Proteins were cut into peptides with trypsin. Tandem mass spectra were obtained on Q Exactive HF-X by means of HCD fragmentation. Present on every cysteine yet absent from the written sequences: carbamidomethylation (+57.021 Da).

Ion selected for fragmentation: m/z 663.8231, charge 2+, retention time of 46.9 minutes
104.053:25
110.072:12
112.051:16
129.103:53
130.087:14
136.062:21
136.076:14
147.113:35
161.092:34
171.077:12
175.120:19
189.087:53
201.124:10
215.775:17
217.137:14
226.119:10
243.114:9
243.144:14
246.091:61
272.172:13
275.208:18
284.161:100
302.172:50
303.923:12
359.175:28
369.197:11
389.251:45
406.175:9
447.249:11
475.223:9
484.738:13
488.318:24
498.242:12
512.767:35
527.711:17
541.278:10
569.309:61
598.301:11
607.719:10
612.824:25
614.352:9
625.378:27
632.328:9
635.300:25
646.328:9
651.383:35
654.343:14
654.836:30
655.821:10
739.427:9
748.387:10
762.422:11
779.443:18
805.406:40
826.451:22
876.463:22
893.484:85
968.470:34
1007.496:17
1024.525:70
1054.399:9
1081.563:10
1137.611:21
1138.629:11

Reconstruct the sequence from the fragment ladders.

Precursor m/z = 663.8231, charge = 2+, neutral mass = 1325.632 Da.

y ladder, starting at 19.018 for water plus a proton, read from the C-terminus:
y1 175.120: +156.102 = R
y3 369.197: +194.077 = a mass that would fit G + H
y4 498.242: +129.045 = E
y5 635.300: +137.058 = H
y6 748.387: +113.087 = L/I
y7 805.406: +57.019 = G
y8 968.470: +163.064 = Y
y9 1081.563: +113.093 = L/I
Interval from the last y ion to the full peptide (MH+): 245.08 = a mass that would fit M + N

We read the b series from the N-terminus, starting from a proton (1.007):
b2 246.091: +245.084 = a mass that would fit M + N
b3 359.175: +113.084 = L/I

Sequence with mass gaps: (245.084 Da)LYGLHE(194.077 Da)R. Each L may be isoleucine.

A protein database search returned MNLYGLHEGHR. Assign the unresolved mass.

Gap 245.084 -> MN (245.083)
Gap 194.077 -> GH (194.080)
The peptide's calculated mass is 1325.630 Da.

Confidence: very high
Fragment ions: 175.120 (y1) | 369.197 (y3) | 498.242 (y4) | 635.300 (y5) | 748.387 (y6) | 805.406 (y7) | 968.470 (y8) | 484.738 (y8++) | 1081.563 (y9) | 541.278 (y9++) | 598.301 (y10++) | 246.091 (b2) | 359.175 (b3) | 104.053 (imm. M) | 110.072 (imm. H) | 136.076 (imm. Y)
Likely co-fragmented peptide: TSLMNQYVNKK [z=2] - 147.113 (y1) | 189.087 (b2) | 275.208 (y2) | 302.172 (b3) | 389.251 (y3) | 488.318 (y4) | 651.383 (y5) | 779.443 (y6) | 893.484 (y7) | 1024.525 (y8) | 1137.611 (y9)